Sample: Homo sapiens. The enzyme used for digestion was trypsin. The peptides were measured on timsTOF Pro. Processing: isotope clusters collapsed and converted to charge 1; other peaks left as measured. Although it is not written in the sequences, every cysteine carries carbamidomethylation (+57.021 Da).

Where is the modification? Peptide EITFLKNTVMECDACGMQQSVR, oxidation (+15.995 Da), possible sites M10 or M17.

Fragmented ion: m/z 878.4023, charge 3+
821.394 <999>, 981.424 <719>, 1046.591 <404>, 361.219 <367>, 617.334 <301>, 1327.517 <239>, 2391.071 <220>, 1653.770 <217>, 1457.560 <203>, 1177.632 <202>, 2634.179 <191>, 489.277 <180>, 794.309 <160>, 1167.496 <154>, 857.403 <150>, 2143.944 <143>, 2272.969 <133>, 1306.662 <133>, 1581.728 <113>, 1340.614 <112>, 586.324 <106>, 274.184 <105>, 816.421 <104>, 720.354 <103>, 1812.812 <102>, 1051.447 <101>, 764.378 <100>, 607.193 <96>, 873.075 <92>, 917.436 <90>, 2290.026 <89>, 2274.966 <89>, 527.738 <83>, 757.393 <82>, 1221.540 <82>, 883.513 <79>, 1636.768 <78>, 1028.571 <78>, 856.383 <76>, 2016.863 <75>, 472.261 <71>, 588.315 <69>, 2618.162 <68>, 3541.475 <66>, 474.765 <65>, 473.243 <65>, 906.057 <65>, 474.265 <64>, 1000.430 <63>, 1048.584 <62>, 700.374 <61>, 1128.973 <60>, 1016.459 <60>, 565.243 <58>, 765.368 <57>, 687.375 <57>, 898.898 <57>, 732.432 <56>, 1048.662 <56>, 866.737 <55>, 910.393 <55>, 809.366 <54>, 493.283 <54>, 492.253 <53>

What is seen for y7+ at 821.394, y8+ at 981.424 and y11+ at 1327.517 fits M17 and does not fit M10. M17 is the site: EITFLKNTVMECDACGM[Oxidation]QQSVR.

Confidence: high, 99%
Fragment annotation:
y2+ +VR	274.184
y3+ +S	361.219
y4+ +Q	489.277
y5+ +Q	617.334
y6+ +M[Oxidation]	764.378
y7+ +G	821.394
y8+ +C	981.424
y10+ +DA	1167.496
y11+ +C	1327.517
y13++ +ME	794.309
y19+	2290.026
y20+ +T	2391.071
b6+	732.432
b8++ +NT	474.265
b9+ +V	1046.591
b10+ +M	1177.632
b11+ +E	1306.662
b13+ +CD	1581.728
b15+ +AC	1812.812
b17+ +GM[Oxidation]	2016.863
b19+ +QQ	2272.969
y4-NH3+	472.261
y6-CH4SO+	700.374
y7-CH4SO+	757.393
b4-H2O+	473.243
b5-H2O+	586.324
b9-H2O+	1028.571
b17-NH3++	1000.430
b21-NH3++	1221.540
b8++ iso1	474.765